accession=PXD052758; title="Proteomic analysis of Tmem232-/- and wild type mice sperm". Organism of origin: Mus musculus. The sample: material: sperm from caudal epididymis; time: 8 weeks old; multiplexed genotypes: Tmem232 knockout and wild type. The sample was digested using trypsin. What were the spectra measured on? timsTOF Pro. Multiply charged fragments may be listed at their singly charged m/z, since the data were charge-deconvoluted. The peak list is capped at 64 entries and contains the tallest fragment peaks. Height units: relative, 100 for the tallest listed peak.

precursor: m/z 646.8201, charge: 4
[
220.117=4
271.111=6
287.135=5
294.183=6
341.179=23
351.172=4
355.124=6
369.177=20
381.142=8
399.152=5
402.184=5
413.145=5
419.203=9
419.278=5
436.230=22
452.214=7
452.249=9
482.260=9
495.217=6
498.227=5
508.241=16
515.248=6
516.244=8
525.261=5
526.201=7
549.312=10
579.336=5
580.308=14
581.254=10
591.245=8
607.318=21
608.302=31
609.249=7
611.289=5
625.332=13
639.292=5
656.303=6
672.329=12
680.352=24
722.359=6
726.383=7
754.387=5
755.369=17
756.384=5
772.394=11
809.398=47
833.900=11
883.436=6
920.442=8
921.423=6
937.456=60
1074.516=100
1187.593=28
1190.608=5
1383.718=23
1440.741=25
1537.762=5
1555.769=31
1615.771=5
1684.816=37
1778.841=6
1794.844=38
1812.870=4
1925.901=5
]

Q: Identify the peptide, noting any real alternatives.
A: QKPDGVFQEDGPVIHQEMIGGFR
Estimated probability: 0.99

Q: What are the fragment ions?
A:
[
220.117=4 n/a
271.111=6 n/a
287.135=5 n/a
294.183=6 n/a
341.179=23 n/a
351.172=4 n/a
355.124=6 n/a
369.177=20 internal PDGV
381.142=8 n/a
399.152=5 internal EDGP
402.184=5 n/a
413.145=5 n/a
419.203=9 y4-NH3
419.278=5 n/a
436.230=22 y4
452.214=7 b4-NH3
452.249=9 n/a
482.260=9 n/a
495.217=6 n/a
498.227=5 n/a
508.241=16 n/a
515.248=6 b9++
516.244=8 internal PDGVF
525.261=5 n/a
526.201=7 n/a
549.312=10 y5
579.336=5 n/a
580.308=14 n/a
581.254=10 n/a
591.245=8 n/a
607.318=21 b6-H2O
608.302=31 b6-NH3
609.249=7 n/a
611.289=5 n/a
625.332=13 b6
639.292=5 n/a
656.303=6 n/a
672.329=12 n/a
680.352=24 y6
722.359=6 n/a
726.383=7 n/a
754.387=5 b7-H2O
755.369=17 b7-NH3
756.384=5 n/a
772.394=11 b7
809.398=47 y7
833.900=11 y15-H2O++
883.436=6 b8-NH3
920.442=8 n/a
921.423=6 n/a
937.456=60 y8
1074.516=100 y9
1187.593=28 y10
1190.608=5 n/a
1383.718=23 y12
1440.741=25 y13
1537.762=5 y14-H2O
1555.769=31 y14
1615.771=5 n/a
1684.816=37 y15
1778.841=6 n/a
1794.844=38 y16-H2O
1812.870=4 y16
1925.901=5 n/a
]

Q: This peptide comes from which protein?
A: Complement C3 (C3, P01027), residues 1112 to 1134.

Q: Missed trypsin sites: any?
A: No missed cleavages.

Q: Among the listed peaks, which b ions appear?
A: b6, b7 and b9.